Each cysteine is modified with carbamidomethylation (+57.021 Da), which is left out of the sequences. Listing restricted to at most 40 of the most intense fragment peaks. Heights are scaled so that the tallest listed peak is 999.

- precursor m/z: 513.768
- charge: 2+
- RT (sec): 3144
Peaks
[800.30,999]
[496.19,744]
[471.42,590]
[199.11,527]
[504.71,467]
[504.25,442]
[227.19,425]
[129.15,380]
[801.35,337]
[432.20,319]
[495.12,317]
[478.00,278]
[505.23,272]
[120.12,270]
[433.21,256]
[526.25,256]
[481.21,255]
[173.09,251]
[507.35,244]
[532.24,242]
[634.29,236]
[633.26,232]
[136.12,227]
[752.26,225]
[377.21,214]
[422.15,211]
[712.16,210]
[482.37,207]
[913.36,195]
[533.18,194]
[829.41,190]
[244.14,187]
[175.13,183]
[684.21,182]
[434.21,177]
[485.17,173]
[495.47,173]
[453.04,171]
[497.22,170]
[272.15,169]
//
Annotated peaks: 129.15 is y1-H2O+, 136.12 is immonium Y, 199.11 is a2+, 227.19 is b2+, 422.15 is y3+, 504.71 is prec-H2O++, 752.26 is b6+, 800.30 is y6+, 801.35 is y6+ 13C, 913.36 is y7+
Suggested sequence: ILYQSM(ox)QK
Match confidence: good, 95%
Competing matches: none found
PTMs: oxidation on M6
Explained intensity: 34%
Bond coverage: 4 of 7
From protein: General transcription factor 3C polypeptide 4 (Gtf3c4, Q8BMQ2)
Taxon: Mus musculus
Precursor neutral mass: 1025.521 Da

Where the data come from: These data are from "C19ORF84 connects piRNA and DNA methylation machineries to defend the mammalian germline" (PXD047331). The sample was sourced from Mus musculus. Protease: trypsin. The mass spectrometer used was Orbitrap Fusion Lumos, with HCD as the fragmentation method. Expect fragment mass errors of up to 0.5 m/z.